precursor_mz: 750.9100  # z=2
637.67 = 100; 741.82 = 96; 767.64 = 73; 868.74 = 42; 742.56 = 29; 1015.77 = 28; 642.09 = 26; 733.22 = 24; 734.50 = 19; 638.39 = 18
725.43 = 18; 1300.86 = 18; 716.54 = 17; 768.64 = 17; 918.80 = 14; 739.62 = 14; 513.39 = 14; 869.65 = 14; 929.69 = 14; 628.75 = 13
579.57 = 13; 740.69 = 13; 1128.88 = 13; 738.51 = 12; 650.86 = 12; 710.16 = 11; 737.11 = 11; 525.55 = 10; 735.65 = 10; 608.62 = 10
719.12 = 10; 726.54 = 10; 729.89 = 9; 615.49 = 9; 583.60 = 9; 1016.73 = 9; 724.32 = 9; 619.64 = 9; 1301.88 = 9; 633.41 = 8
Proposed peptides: {"TVGDLM[Oxidation]TPSPLVVR": 0.90}
Chemical formula: C65H113N17O21S
Calculated monoisotopic mass: 1499.8018 Da
Bond coverage: 6 of 13
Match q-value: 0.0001
From protein: CBS domain-containing protein (SELMODRAFT_134636, D8QZL4)
Taxon: Selaginella moellendorffii
Neutral mass: 1499.805 Da
Order not fixed by the main ion series: T1-V2, G3-D4, P8-S9, P10-R14
Peak annotations: 583.60 = y5 | 767.64 = y7 | 868.74 = y8 | 1015.77 = y9 | 1128.88 = y10 | 1300.86 = y12 | 633.41 = b6 | 734.50 = b7 | 615.49 = b6-H2O | 716.54 = b7-H2O | 741.82 = precursor-H2O^2 | 735.65 = b7 M+1 | 768.64 = y7 M+1 | 869.65 = y8 M+1 | 1016.73 = y9 M+1 | 1301.88 = y12 M+1

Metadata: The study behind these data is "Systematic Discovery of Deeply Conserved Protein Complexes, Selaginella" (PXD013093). Taxon: Selaginella moellendorffii. Recorded for this sample: run type: fraction series; material: green tissue; extract: native protein extract, size exclusion chromatography; fraction: SEC fraction 26. For digestion, trypsin was used. The mass spectrometer was Orbitrap Fusion Lumos. Fragments were measured at unit resolution, so match them within 0.5 m/z.